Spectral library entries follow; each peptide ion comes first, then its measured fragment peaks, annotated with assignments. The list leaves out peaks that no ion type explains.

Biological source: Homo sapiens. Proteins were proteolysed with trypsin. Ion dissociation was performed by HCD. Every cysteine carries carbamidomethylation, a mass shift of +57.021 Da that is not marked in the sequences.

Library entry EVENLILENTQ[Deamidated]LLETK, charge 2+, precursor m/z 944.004
201.124 Th / 0.17 = a2+;
211.108 Th / 0.12 = b2-H2O+;
226.083 Th / 0.07 = internal EN-H2O;
229.119 Th / 0.11 = b2+;
244.093 Th / 0.20 = internal EN;
248.161 Th / 0.19 = y2+;
339.167 Th / 0.07 = internal ENL-H2O;
340.150 Th / 0.10 = b3-H2O+;
357.178 Th / 0.17 = internal ENL;
358.158 Th / 0.07 = b3+;
359.194 Th / 0.12 = y3-H2O+;
377.204 Th / 0.15 = y3+;
454.193 Th / 0.19 = b4-H2O+;
455.179 Th / 0.10 = b4-NH3+;
470.261 Th / 0.06 = internal ENLI;
472.204 Th / 0.14 = b4+;
490.288 Th / 0.16 = y4+;
557.295 Th / 0.13 = a5+;
567.278 Th / 0.34 = b5-H2O+;
568.269 Th / 0.20 = b5-NH3+;
585.289 Th / 0.47 = b5+;
603.374 Th / 0.12 = y5+;
681.351 Th / 0.11 = b6-NH3+;
698.376 Th / 0.14 = b6+;
833.465 Th / 0.08 = y7+;
947.506 Th / 0.28 = y8+;
1058.535 Th / 0.06 = y9-H2O+;
1076.550 Th / 0.46 = y9+;
1171.629 Th / 0.06 = y10-H2O+;
1172.617 Th / 0.08 = y10-NH3+;
1189.635 Th / 1.00 = y10+;
1302.719 Th / 0.56 = y11+;
1415.807 Th / 0.07 = y12+;
1529.844 Th / 0.08 = y13+
Probability correct: 0.90
Lower-ranked matches: EVENLILEN[Deamidated]TQLLETK (confidence 0.10)

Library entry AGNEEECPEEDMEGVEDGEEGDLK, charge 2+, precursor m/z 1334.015
260.196 Th / 0.31 = y2+;
355.124 Th / 0.14 = b4-NH3+;
356.145 Th / 0.08 = internal PEE;
372.151 Th / 0.14 = b4+;
432.242 Th / 0.23 = y4+;
471.174 Th / 0.13 = internal PEED;
483.184 Th / 0.16 = b5-H2O+;
484.168 Th / 0.16 = b5-NH3+;
501.194 Th / 0.16 = b5+;
561.282 Th / 0.23 = y5+;
612.226 Th / 0.07 = b6-H2O+;
613.211 Th / 0.14 = b6-NH3+;
630.237 Th / 0.28 = b6+;
747.350 Th / 0.58 = y7+;
772.256 Th / 0.13 = b7-H2O+;
773.244 Th / 0.25 = b7-NH3+;
790.267 Th / 0.40 = b7+;
862.378 Th / 0.30 = y8+;
973.405 Th / 0.14 = y9-H2O+;
991.420 Th / 0.65 = y9+;
1147.517 Th / 0.65 = y11+;
1276.550 Th / 0.33 = y12+;
1407.604 Th / 0.30 = y13+;
1522.609 Th / 0.29 = y14+;
1651.670 Th / 0.20 = y15+;
1877.761 Th / 1.00 = y17+;
2037.790 Th / 0.22 = y18+
Probability correct: 0.99

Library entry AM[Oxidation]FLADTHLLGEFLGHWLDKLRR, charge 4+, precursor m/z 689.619
110.071 Th / 0.28 = imm(H);
120.081 Th / 0.34 = imm(F);
155.081 Th / 0.30 = b2-CH4SO+;
175.119 Th / 0.34 = y1+;
219.079 Th / 0.68 = b2+;
233.164 Th / 0.36 = internal FL-CO;
239.114 Th / 0.22 = internal TH;
261.159 Th / 0.19 = internal FL;
286.702 Th / 0.22 = y4++;
352.197 Th / 0.14 = internal THL;
366.148 Th / 0.29 = b3+;
425.177 Th / 0.11 = internal ADTH;
572.398 Th / 0.39 = y4+;
590.838 Th / 0.11 = y9++;
664.042 Th / 0.16 = y16+++;
697.724 Th / 0.18 = y17+++;
720.914 Th / 0.17 = y11++;
759.746 Th / 0.34 = y19+++;
785.434 Th / 0.11 = y12++;
797.441 Th / 0.31 = y20+++;
813.945 Th / 0.84 = y13++;
846.463 Th / 0.54 = y21+++;
861.978 Th / 0.13 = y14-NH3++;
870.487 Th / 1.00 = y14++;
927.029 Th / 0.68 = y15++;
995.558 Th / 0.23 = y16++;
1046.086 Th / 0.13 = y17++;
1103.597 Th / 0.13 = y18++;
1139.115 Th / 0.24 = y19++
Probability correct: 0.99

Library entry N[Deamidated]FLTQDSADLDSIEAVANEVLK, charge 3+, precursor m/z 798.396
120.080 Th / 0.24 = imm(F);
129.102 Th / 0.14 = y1-H2O+;
130.086 Th / 0.15 = y1-NH3+;
147.113 Th / 0.31 = y1+;
171.112 Th / 0.13 = internal AV;
173.128 Th / 0.23 = internal SI-CO;
186.087 Th / 0.14 = internal AN;
201.087 Th / 0.13 = internal EA;
201.123 Th / 0.22 = internal SI;
229.118 Th / 0.20 = internal DL;
235.108 Th / 0.64 = a2+;
242.185 Th / 0.13 = y2-H2O+;
244.092 Th / 0.13 = internal QD;
260.196 Th / 0.22 = y2+;
263.102 Th / 0.56 = b2+;
315.129 Th / 0.32 = internal ANE;
345.141 Th / 0.17 = internal TQD;
359.264 Th / 0.24 = y3+;
376.185 Th / 0.20 = b3+;
414.198 Th / 0.37 = internal VANE;
459.224 Th / 0.17 = b4-H2O+;
477.232 Th / 0.19 = b4+;
602.349 Th / 0.32 = y5+;
673.388 Th / 1.00 = y6+;
772.458 Th / 0.69 = y7+;
789.339 Th / 0.15 = b7-H2O+;
843.493 Th / 0.80 = y8+;
878.391 Th / 0.14 = b8+;
972.534 Th / 0.67 = y9+;
993.414 Th / 0.36 = b9+;
1106.497 Th / 0.14 = b10+;
1290.549 Th / 0.15 = b12-H2O+;
1308.557 Th / 0.17 = b12+
Probability correct: 0.99